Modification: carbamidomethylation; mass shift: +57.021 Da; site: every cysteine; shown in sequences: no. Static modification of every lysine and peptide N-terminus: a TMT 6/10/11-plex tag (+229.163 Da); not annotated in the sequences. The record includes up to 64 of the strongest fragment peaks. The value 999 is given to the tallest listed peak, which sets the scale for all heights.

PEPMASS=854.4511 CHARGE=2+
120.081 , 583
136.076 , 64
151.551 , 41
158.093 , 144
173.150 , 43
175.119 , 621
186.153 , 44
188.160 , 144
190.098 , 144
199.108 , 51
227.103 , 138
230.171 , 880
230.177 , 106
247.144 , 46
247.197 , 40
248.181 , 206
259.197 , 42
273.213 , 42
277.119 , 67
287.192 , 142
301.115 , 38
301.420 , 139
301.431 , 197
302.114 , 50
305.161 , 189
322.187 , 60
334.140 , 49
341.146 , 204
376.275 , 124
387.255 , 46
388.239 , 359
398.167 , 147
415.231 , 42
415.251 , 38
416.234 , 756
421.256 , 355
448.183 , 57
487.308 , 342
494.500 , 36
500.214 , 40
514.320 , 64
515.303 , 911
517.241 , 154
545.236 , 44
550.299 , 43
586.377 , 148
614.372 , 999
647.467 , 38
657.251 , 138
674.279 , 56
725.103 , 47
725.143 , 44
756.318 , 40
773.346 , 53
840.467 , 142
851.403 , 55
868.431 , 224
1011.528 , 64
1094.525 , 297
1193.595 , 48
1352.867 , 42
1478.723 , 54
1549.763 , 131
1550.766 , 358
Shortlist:
1. GEVVPENGFEVFR: almost certain, 99%
Elemental formula: C75[13C]4H119N18[15N]O23; Theoretical neutral mass: 1706.8831 Da; Mass error: +2.7 ppm; Intensity explained: 75%; Bond coverage: 10 of 12; Protein: Histone-lysine N-methyltransferase 2A (Kmt2a, P55200); Position in protein: 1985-1997
Identified fragments: b4 = 614.37, b3 = 515.30, tag ion = 230.17, b2 = 416.23, y1 = 175.12, immonium F = 120.08, a2 = 388.24, y3 = 421.26, a3 = 487.31, y9 = 1094.53, y7 = 868.43, internal-PEN = 341.15, y2-NH3 = 305.16, a4 = 586.38, internal-PENG = 398.17, y1-NH3 = 158.09, b6 = 840.47, b1 = 287.19, internal-PE = 227.10, internal-FE = 277.12, b8 = 1011.53, y2 = 322.19, internal-ENGF = 448.18, internal-PENGFE = 674.28, y7-NH3 = 851.40, internal-PE-CO = 199.11, internal-GFE = 334.14, y10 = 1193.60, internal-VF = 247.14, internal-PENGF = 545.24, y4 = 550.30, a1 = 259.20, internal-ENG = 301.12

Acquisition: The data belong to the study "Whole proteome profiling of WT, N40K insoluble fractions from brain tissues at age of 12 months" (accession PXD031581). The material is from Mus musculus. Recorded for this sample: run type: fraction series; material: hippocampus; time: 12 months of age; extract: RIPA-insoluble fraction (8 M urea, 2% SDS); tmt mix: wild type and N40K transgenic; fraction: 36. The peptides come from proteins digested with trypsin. Spectra from Q Exactive HF, fragmentation method HCD.